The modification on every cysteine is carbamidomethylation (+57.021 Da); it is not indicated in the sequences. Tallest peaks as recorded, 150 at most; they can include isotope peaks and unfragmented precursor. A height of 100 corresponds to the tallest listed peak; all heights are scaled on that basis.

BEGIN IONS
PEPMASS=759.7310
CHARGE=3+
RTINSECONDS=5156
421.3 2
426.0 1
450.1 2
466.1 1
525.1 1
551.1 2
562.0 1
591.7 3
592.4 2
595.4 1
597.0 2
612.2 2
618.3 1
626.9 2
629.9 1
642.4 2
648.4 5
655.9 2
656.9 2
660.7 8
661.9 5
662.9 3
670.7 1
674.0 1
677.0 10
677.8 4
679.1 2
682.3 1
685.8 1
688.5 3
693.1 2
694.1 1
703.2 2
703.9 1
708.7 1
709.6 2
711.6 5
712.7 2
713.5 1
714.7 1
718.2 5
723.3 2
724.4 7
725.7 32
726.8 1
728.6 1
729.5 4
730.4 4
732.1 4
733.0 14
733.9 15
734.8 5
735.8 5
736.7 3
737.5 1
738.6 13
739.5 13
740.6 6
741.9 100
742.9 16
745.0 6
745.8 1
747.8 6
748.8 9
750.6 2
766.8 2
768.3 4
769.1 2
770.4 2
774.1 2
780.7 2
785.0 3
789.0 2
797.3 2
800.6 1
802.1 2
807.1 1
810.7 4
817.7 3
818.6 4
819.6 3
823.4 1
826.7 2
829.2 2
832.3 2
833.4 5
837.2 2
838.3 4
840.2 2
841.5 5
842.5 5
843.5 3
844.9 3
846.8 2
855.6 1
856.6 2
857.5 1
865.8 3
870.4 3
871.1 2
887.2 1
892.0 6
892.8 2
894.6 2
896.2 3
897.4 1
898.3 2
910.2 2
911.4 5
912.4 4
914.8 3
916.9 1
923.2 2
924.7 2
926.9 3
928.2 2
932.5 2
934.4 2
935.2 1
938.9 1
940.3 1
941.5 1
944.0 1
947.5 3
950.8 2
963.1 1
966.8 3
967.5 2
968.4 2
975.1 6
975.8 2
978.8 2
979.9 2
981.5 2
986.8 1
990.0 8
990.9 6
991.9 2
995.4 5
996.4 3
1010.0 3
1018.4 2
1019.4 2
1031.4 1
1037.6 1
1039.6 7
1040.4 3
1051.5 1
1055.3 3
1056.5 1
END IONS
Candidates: no confident match

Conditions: The sample: material: liver. The enzyme used for digestion was trypsin. Method used for fragmentation: CID. Fragments were measured at unit resolution, so match them within 0.5 m/z.